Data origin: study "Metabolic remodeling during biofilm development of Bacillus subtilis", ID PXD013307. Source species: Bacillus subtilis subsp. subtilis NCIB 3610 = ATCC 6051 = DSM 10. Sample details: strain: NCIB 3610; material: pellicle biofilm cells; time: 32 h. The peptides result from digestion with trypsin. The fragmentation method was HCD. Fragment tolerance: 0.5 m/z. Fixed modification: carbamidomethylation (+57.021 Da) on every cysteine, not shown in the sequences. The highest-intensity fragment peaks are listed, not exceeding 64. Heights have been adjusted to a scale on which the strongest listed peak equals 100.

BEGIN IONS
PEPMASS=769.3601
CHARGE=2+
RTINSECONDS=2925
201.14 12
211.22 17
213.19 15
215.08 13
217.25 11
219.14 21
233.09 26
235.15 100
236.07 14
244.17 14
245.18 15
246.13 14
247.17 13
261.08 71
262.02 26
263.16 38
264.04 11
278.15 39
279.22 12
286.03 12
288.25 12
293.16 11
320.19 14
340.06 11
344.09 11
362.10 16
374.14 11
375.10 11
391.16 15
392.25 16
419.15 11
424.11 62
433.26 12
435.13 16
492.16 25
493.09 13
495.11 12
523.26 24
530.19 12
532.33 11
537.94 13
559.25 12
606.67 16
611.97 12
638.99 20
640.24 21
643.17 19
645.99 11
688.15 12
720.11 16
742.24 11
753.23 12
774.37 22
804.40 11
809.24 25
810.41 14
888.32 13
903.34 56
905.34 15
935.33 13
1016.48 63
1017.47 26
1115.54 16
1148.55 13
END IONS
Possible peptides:
1) VYGDM(+15.99)M(+15.99)GLFTIMK (99%)
Modifications: oxidation on M5 and oxidation on M6 | Elemental formula: C68H108N14O20S3 | Precursor error: +2.0 ppm | Explained intensity: 30% | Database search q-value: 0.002 | Protein match: Argininosuccinate lyase (argH, O34858) | Protein's organism: Bacillus subtilis | Observed mass: 1536.706 Da | Order not fixed by the main ion series: V1-Y2, G7-F9, M12-K13
Assignments: {"y2 +MK": 278.15, "y3 +I": 391.16, "y4 +T": 492.16, "y7 +GLF": 809.24, "b2 +VY": 263.16, "b3 +G": 320.19, "b4 +D": 435.13, "y2-NH3": 261.08, "y3-NH3": 374.14, "b2-H2O": 245.18, "a2": 235.15, "y7 isotope": 810.41}